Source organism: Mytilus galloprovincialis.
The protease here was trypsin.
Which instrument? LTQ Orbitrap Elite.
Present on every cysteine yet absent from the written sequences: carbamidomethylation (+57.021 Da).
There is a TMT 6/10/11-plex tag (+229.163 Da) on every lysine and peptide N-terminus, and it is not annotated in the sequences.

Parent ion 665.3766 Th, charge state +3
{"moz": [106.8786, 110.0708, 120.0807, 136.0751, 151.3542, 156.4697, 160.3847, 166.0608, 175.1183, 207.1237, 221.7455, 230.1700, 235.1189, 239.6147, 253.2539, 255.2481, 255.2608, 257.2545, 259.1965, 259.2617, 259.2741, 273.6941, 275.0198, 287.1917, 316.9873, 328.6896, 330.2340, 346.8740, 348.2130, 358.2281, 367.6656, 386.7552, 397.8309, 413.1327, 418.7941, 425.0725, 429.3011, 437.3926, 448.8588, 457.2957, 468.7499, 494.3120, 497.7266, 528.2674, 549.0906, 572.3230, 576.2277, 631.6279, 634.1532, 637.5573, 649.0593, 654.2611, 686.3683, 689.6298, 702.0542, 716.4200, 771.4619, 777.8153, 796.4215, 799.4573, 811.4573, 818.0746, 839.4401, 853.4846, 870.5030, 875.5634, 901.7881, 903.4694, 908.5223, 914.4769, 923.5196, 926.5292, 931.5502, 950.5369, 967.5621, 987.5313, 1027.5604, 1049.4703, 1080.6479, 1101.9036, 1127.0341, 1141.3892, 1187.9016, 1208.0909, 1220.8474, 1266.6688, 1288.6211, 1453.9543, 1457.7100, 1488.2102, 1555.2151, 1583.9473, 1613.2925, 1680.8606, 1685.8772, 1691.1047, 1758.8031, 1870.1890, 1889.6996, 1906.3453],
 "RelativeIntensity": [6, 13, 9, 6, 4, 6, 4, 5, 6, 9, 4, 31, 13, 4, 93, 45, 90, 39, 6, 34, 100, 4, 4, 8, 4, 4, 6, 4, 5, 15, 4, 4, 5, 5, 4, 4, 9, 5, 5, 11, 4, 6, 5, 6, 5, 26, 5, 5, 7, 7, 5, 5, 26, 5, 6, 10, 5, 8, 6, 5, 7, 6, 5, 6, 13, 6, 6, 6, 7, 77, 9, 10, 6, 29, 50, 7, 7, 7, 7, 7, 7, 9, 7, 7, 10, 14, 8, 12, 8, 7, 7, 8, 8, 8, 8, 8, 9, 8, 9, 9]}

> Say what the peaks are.
175.1183,y1 +R
870.5030,y5
967.5621,y6 +P
1080.6479,y7 +I
287.1917,b1 +G
358.2281,b2 +A
457.2957,b3 +V
572.3230,b4 +D
686.3683,b6 +GG
799.4573,b7 +L
914.4769,b8 +D
1027.5604,b9 +I
716.4200,y4-NH3
853.4846,y5-NH3
950.5369,y6-NH3
259.1965,a1
330.2340,a2
429.3011,a3
110.0708,H immonium
230.1700,whole tag

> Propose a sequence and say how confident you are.
GAVDGGLDIPHSNKR
Reliability: very high, 99%
Other contenders: none close

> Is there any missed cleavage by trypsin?
1 skipped, after K14.

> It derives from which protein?
Large ribosomal subunit protein uL18 (MGAL_10B016514, A0A8B6GGN9), residues 165 to 179.